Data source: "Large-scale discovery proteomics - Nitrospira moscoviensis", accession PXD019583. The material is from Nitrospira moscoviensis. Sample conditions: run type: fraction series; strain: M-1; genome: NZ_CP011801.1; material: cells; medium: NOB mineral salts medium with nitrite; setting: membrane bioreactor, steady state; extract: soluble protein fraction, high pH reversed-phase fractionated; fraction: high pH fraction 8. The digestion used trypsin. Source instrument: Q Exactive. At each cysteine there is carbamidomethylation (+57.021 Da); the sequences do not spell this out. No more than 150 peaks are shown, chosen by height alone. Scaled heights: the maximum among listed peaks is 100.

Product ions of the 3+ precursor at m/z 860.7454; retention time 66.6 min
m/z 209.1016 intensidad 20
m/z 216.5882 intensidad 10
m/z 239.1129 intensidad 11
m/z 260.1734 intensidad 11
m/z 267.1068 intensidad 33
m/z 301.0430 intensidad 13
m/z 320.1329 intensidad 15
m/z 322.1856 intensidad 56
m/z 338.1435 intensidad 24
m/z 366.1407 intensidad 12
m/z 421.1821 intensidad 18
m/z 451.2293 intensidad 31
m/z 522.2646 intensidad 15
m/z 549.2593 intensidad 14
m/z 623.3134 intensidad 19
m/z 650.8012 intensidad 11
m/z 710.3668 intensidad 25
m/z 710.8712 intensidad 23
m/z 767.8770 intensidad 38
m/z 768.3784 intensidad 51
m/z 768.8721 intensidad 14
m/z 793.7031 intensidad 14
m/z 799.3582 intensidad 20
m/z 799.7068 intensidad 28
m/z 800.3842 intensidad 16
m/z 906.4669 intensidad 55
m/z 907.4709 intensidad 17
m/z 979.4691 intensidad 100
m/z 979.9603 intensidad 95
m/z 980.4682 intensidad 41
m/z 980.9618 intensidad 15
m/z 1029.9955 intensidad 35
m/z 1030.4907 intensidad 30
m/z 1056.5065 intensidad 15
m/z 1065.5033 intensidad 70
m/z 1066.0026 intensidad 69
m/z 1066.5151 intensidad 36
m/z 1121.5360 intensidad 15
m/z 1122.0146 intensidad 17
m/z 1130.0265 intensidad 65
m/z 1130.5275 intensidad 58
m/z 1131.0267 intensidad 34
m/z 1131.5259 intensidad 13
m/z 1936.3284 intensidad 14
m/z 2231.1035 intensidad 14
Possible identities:
#1 LAHEATPNPDDRELDMLLSTGER - probable, 90%
Calculated mass: 2579.2286 Da | Precursor error: -5.5 ppm | Backbone bonds with an ion: 8 of 22 | Organism: Nitrospira moscoviensis | Residues the ladder does not order: L1-H3, P7-D10, R12-D15, M16-L18, S19-R23
Matched peaks:
m/z 209.10: int(AH)
m/z 239.11: int(HE-CO)
m/z 267.11: int(HE)
m/z 320.13: int(AHE-H2O)
m/z 322.19: b3
m/z 338.14: int(AHE)
m/z 451.23: b4
m/z 522.26: b5
m/z 549.26: y5
m/z 623.31: b6
m/z 650.80: b12-NH3 2+
m/z 710.37: y12 2+
m/z 710.87: y12 2+ iso1
m/z 767.88: y13 2+
m/z 768.38: y13 2+ iso1
m/z 906.47: y8
m/z 907.47: y8 iso1
m/z 979.47: y17 2+
m/z 1030.00: y18 2+
m/z 1030.49: y18 2+ iso1
m/z 1056.51: y19-H2O 2+
m/z 1065.50: y19 2+
m/z 1066.00: y19 2+ iso1
m/z 1130.03: y20 2+
m/z 1130.53: y20 2+ iso1
m/z 1131.03: y20 2+ iso2
m/z 1131.53: y20 2+ iso3